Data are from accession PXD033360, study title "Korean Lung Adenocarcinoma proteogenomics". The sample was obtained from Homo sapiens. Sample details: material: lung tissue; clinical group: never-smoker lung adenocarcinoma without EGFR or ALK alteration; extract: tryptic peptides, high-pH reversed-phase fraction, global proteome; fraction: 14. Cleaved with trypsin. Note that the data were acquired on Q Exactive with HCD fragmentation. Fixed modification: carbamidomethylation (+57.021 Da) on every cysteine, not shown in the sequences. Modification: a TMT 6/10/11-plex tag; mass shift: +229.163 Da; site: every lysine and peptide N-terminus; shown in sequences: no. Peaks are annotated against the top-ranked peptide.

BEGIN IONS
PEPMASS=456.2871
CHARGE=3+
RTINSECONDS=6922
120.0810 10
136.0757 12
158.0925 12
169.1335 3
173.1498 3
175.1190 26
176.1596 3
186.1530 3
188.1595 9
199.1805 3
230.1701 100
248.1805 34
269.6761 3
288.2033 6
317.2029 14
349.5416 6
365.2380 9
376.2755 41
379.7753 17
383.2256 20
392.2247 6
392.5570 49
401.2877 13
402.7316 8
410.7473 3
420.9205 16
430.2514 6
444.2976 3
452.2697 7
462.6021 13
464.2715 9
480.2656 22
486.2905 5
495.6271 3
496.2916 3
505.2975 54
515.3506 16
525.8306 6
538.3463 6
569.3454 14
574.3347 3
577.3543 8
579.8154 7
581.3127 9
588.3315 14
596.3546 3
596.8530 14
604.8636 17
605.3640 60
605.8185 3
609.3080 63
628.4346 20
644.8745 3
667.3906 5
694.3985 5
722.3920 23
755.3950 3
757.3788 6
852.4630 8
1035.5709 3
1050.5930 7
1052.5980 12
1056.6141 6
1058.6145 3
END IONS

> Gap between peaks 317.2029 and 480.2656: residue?
Spacing 163.0627 -> tyrosine (Y), residue mass 163.0633.

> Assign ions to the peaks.
136.0757 [imm. Y], 230.1701 [intact tag], 317.2029 [b1], 376.2755 [y1], 379.7753 [y4^2], 444.2976 [y5^2], 452.2697 [a2], 480.2656 [b2], 496.2916 [b6^2], 515.3506 [y2-NH3], 525.8306 [y6^2], 581.3127 [a3], 609.3080 [b3], 628.4346 [y3-NH3], 694.3985 [a4], 722.3920 [b4]

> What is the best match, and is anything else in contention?
1) SYELIRK | very strong

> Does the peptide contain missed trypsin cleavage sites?
Count: 1. Location: after R6.

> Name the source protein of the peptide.
Inositol-tetrakisphosphate 1-kinase (ITPK1, Q13572), residues 109 to 115.

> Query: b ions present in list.
b1, b2, b3, b4 and b6.

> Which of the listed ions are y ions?
y1, y4, y5 and y6.